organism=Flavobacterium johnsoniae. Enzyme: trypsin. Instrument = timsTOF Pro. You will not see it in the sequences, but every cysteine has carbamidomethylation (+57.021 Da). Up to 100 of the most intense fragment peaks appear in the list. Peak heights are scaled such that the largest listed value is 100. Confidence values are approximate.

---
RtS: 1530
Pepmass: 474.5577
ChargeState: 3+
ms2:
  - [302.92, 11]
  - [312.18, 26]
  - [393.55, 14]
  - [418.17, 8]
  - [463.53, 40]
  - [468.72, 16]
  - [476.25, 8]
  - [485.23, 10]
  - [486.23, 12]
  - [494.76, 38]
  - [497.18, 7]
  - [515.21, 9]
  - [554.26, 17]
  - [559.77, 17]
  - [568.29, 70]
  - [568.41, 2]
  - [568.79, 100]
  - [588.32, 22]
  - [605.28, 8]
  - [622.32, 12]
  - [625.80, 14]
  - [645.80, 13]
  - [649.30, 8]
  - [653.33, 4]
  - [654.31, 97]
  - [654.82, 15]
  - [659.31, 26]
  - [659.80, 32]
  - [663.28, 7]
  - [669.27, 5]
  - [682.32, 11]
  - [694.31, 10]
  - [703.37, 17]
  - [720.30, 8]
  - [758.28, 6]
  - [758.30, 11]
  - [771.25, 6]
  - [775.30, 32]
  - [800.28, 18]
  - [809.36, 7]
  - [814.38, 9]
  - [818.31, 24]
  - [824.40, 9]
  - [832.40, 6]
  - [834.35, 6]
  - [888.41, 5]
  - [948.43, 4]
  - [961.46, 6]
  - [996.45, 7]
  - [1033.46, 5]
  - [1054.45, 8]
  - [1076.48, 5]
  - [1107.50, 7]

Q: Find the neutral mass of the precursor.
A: 1420.651 Da, obtained as 3 × (m/z − 1.00728).

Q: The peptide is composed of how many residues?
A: Number of residues: 11.

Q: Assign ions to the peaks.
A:
312.18,y2
588.32,y4
703.37,y5
832.40,y6
494.76,y7++
568.29,y8++
625.80,y9++
654.31,y10++
834.35,b7
814.38,y6-H2O
486.23,y7-NH3++
559.77,y8-NH3++
645.80,y10-NH3++

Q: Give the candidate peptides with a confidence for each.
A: NGDFREDLYHR
Estimated probability: 99%

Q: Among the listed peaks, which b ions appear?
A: b7.